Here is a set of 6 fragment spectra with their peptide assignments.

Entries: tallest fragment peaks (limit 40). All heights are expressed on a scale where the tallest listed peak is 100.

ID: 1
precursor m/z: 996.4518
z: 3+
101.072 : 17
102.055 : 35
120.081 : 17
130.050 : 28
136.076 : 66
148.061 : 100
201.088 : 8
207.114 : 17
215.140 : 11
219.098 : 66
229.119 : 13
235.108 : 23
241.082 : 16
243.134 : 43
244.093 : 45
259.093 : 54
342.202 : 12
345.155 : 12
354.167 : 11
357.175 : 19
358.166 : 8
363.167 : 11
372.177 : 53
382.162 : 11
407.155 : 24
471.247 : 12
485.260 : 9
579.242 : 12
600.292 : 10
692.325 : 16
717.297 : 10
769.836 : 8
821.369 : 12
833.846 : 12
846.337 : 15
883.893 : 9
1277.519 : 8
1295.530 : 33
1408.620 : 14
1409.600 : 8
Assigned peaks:
148.061  y1 +E
219.098  y2 +A
382.162  y3 +Y
235.108  b2 +FS
363.167  b3 +Q
579.242  b5 +SE
692.325  b6 +L
821.369  b7 +E
1295.530  b11
1408.620  b12 +L
130.050  y1-H2O
201.088  y2-H2O
345.155  b3-H2O
1277.519  b11-H2O
207.114  a2
215.140  int(EL-CO)
229.119  int(EV)
241.082  int(EE-H2O)
243.134  int(EL)
244.093  int(DQ)
259.093  int(EE)
342.202  int(EVL)
354.167  int(ELE-H2O)
357.175  int(LDQ)
372.177  int(ELE)
407.155  int(DQY)
471.247  int(LEEV)
485.260  int(LEEI)
101.072  immonium Q
102.055  immonium E
120.081  immonium F
136.076  immonium Y
Assignment: FSQSELEDTEELEEVLEEILDQYAE
Certainty: highly likely
Theoretical neutral mass: 2986.3343 Da; Precursor mass error: -0.2 ppm; Protein match: Sporulation-control protein spo0M (spo0M, P71088); Location: 234-258; Residues whose order the peaks leave open: F1-S2, S4-E5, D8-E11, E13-Q22

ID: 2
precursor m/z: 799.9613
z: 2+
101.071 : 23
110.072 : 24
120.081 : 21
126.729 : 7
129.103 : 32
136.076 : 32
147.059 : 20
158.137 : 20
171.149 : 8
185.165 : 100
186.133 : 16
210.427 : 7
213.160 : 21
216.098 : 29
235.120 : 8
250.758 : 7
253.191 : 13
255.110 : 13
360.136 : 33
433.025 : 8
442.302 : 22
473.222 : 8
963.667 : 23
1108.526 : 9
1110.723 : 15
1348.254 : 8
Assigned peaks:
442.302  y4
963.667  y9
1110.723  y10 +F
216.098  b2 +SQ
129.103  y1-H2O
255.110  b3-H2O
101.071  immonium Q
120.081  immonium F
Assignment: SQGSEFPIVVLPVVK
Certainty: highly likely
Theoretical neutral mass: 1597.9079 Da; Precursor mass error: +0.1 ppm; Protein match: ATP-dependent RecD2 DNA helicase (recD2, O34481); Location: 690-704; Residues whose order the peaks leave open: S1-Q2, G3-E5, P7-L11, P12-K15

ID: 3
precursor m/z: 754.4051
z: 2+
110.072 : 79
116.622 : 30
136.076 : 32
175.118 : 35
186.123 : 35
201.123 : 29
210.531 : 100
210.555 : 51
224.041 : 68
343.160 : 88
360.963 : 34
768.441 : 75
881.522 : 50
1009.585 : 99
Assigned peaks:
175.118  y1 +R
768.441  y6
881.522  y7 +I
1009.585  y8 +Q
110.072  immonium H
136.076  immonium Y
Assignment: YPTHQIITELHR
Certainty: highly likely
Theoretical neutral mass: 1506.7943 Da; Precursor mass error: +0.9 ppm; Protein match: NADH dehydrogenase-like protein YjlD (yjlD, P80861); Location: 38-49; Residues whose order the peaks leave open: Y1-H4, I7-H11

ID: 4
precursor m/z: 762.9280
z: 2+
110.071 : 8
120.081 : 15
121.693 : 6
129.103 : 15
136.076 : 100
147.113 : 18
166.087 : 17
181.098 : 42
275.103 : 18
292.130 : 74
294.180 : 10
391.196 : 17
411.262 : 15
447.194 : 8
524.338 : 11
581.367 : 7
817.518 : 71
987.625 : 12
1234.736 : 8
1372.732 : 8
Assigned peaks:
147.113  y1 +K
294.180  y2 +F
817.518  y7
987.625  y9 +GI
292.130  b2 +YQ
391.196  b3 +V
129.103  y1-H2O
275.103  b2-NH3
411.262  int(IPSL)
120.081  immonium F
136.076  immonium Y
Assignment: YQVM[+15.9949]GIPSLLIFK
Certainty: almost certain
Theoretical neutral mass: 1523.8422 Da; Precursor mass error: -0.5 ppm; Protein match: Thioredoxin-like protein YdbP (ydbP, P96611); Location: 66-78; Residues whose order the peaks leave open: Y1-Q2, G5-I6, P7-I11

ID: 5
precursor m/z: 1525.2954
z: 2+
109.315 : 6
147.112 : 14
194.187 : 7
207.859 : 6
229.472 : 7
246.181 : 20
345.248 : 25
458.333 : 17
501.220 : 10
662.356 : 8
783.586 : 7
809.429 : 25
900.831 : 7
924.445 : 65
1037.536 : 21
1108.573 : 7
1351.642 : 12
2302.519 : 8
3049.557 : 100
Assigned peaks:
147.112  y1 +K
246.181  y2 +V
345.248  y3 +V
458.333  y4 +I
662.356  b6
809.429  b7 +F
924.445  b8 +D
1037.536  b9 +I
1108.573  b10 +A
1351.642  b12 +NE
3049.557  prec
501.220  int(EEEL)
Assignment: RYASALFDIANESAQLNQVEEELIVVK
Certainty: highly likely
Theoretical neutral mass: 3048.5768 Da; Precursor mass error: -0.2 ppm; Protein match: ATP synthase subunit delta (atpH, P37811); Location: 9-35; Residues whose order the peaks leave open: R1-L6, N11-E12, S13-L23

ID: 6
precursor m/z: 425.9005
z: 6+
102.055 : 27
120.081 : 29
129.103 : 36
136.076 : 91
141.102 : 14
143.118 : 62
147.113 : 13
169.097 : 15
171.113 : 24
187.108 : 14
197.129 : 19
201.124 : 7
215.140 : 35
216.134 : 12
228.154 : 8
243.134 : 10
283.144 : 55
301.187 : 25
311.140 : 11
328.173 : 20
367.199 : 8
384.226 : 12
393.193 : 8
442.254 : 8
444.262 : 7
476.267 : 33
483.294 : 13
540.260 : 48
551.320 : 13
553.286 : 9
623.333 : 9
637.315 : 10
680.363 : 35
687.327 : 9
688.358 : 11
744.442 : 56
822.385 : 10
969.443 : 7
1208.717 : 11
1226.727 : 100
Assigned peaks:
147.113  y1 +K
301.187  y3 +PG
744.442  y7
1226.727  y12
328.173  b3 +GRN
553.286  b5 +PQ
969.443  b9
129.103  y1-H2O
187.108  y2-NH3
1208.717  y12-H2O
822.385  b8-H2O
384.226  int(PASK)
444.262  int(PAFK)
483.294  int(PASKV)
102.055  immonium E
120.081  immonium F
Assignment: GRNPQTGEEIEIPASKVPAFKPGK
Certainty: highly likely
Theoretical neutral mass: 2549.3602 Da; Precursor mass error: -0.3 ppm; Protein match: DNA-binding protein HU 1 (hbs, P08821); Location: 60-83; Residues whose order the peaks leave open: G1-N3, P4-Q5, T6-E9, I10-I12, P13-V17, P18-K21, P22-G23

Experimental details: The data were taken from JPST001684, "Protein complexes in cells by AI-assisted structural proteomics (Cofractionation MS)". The sample derives from Bacillus subtilis subsp. subtilis str. 168. Digestion enzyme: trypsin. Measurements were performed with Q Exactive as the instrument.